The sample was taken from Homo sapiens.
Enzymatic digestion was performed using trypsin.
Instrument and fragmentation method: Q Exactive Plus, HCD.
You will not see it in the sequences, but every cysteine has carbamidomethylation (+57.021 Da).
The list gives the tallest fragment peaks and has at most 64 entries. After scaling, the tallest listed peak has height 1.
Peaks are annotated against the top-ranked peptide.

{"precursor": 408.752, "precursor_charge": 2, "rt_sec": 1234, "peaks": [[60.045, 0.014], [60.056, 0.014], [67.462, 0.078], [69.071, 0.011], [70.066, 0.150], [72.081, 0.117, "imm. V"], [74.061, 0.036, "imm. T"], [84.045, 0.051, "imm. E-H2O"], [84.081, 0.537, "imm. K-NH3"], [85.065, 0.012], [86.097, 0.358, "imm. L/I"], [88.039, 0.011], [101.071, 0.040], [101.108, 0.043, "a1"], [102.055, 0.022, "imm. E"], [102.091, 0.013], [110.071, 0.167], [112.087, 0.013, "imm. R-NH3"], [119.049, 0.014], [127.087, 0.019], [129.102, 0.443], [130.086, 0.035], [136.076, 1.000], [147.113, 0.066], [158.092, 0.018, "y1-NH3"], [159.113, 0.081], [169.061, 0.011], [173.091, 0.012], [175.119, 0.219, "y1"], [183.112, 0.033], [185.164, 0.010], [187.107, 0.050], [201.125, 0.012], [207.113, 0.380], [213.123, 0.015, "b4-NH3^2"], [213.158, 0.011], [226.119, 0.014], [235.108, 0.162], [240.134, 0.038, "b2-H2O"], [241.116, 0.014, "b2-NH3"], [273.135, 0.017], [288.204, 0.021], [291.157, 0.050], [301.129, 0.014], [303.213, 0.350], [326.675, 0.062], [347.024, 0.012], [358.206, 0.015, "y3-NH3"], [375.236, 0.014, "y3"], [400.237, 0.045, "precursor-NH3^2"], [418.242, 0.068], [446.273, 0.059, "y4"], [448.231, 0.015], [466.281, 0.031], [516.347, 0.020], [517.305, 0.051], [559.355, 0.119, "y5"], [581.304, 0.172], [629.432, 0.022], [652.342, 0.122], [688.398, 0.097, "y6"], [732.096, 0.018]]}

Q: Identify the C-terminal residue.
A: It is arginine (R).

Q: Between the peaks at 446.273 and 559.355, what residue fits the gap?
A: The two peaks differ by 113.082; this matches leucine or isoleucine (L/I), residue mass 113.084.

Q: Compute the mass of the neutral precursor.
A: Mass (neutral) 815.489 Da, computed as (m/z − 1.00728) × 2.

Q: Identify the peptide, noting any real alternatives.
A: KELATVR (0.99)

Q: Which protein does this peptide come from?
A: Large ribosomal subunit protein uL6 (RPL9, P32969), residues 65 to 71.

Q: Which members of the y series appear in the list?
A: y1, y3, y4, y5 and y6.

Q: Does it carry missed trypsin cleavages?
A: Missed cleavages: 1; C-terminal to K1.

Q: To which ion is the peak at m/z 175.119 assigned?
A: Ion y1 is the peak at m/z 175.119: the last residue (R), charge 1+.